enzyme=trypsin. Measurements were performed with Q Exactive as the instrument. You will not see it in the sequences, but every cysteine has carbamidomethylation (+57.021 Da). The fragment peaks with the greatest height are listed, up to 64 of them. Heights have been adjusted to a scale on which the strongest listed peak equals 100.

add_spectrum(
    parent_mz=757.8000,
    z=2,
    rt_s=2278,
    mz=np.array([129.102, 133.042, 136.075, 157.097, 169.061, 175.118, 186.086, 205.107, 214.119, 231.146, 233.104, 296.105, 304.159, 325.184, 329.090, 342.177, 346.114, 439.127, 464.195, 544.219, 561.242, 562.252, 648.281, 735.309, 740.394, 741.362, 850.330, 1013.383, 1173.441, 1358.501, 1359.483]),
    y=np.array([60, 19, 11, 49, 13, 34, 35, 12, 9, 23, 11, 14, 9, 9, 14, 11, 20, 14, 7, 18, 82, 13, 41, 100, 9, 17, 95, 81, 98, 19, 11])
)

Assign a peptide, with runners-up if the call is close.
GVGQCYDSSPCER (99%)

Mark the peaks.
a2 at 129.102, C(cam) immonium at 133.042, Y immonium at 136.075, b2 at 157.097, y1 at 175.118, int. GQ at 186.086, b3 at 214.119, y2 at 304.159, b4 at 342.177, int. CYD at 439.127, y3 at 464.195, y4-NH3 at 544.219, y4 at 561.242, y5 at 648.281, y6 at 735.309, y7 at 850.330, y8 at 1013.383, y9 at 1173.441, y11 at 1358.501